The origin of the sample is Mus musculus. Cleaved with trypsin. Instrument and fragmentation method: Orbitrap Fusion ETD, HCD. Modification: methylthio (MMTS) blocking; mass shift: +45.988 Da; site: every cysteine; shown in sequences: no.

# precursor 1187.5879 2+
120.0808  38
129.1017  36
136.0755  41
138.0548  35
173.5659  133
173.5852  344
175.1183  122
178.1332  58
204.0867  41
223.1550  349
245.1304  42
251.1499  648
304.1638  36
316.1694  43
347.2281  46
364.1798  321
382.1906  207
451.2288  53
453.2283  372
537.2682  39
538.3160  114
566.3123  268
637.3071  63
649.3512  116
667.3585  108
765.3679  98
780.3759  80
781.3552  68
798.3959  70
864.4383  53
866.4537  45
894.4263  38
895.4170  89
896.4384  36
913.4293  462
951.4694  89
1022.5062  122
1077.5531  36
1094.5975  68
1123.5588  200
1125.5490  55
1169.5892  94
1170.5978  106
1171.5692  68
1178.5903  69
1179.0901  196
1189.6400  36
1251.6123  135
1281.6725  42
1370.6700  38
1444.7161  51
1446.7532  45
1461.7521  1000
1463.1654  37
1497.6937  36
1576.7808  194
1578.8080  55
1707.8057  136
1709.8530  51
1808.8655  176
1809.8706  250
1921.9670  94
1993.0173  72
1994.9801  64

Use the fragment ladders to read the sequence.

Since the precursor at m/z 1187.5879 has charge 2+, its neutral mass is 2373.161 Da.

y ladder, read from the C-terminal end, beginning with water plus a proton (19.018):
y1 175.1183: +156.1005 = R
y2 304.1638: +129.0455 = E
y3 451.2288: +147.0650 = F
y4 637.3071: +186.0783 = W
y5 765.3679: +128.0608 = Q
y6 864.4383: +99.0704 = V
y7 951.4694: +87.0311 = S
y8 1022.5062: +71.0368 = A
y? 1461.7521: +439.2459 = a gap (residues unknown)
y? 1576.7808: +115.0287 = D
y? 1707.8057: +131.0249 = M
y? 1808.8655: +101.0598 = T
y? 1921.9670: +113.1015 = L/I
Gap between the last y ion and the whole peptide (MH+): 452.20 = a gap (residues unknown)

b series read N-terminus first; origin at a proton (1.007):
b2 251.1499: +250.1426 = perhaps H + L/I (order unknown)
b3 382.1906: +131.0407 = M
b4 453.2283: +71.0377 = A
b5 566.3123: +113.0840 = L/I
b6 667.3585: +101.0462 = T
b7 798.3959: +131.0374 = M
b8 913.4293: +115.0334 = D
b10 1123.5588: +210.1295 = perhaps L/I + P (order unknown)
b11 1251.6123: +128.0535 = Q

Joining the ladders at b 1251.6123 and y 1022.5062: 101.06 = T

From these steps alone: (250.1426 Da)MALTMD(210.1295 Da)QTASVQWFER. L is written for L/I.

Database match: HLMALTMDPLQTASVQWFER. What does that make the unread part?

250.1426 Da is HL, whose residues add up to 250.143.
210.1295 Da is PL, whose residues add up to 210.137.
The whole peptide comes to 2373.161 Da, against 2373.161 measured.

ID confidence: 99%
Marked peaks:
* 1461.7521 = y12
* 251.1499 = b2
* 913.4293 = b8
* 453.2283 = b4
* 223.1550 = a2
* 364.1798 = b3-H2O
* 566.3123 = b5
* 1809.8706 = y15 M+1
* 382.1906 = b3
* 1123.5588 = b10
* 1179.0901 = p-NH3^2
* 1576.7808 = y13
* 1808.8655 = y15
* 1707.8057 = y14
* 1251.6123 = b11
* 175.1183 = y1
* 1022.5062 = y8
* 649.3512 = b6-H2O
* 538.3160 = a5
* 667.3585 = b6
* 765.3679 = y5
* 1921.9670 = y16
* 951.4694 = y7
* 895.4170 = b8-H2O
* 798.3959 = b7
* 1178.5903 = p-H2O^2
* 637.3071 = y4
* 451.2288 = y3
* 864.4383 = y6
* 1444.7161 = y12-NH3
* 316.1694 = internal-LMA
* 245.1304 = internal-LM
* 120.0808 = imm(F)
* 304.1638 = y2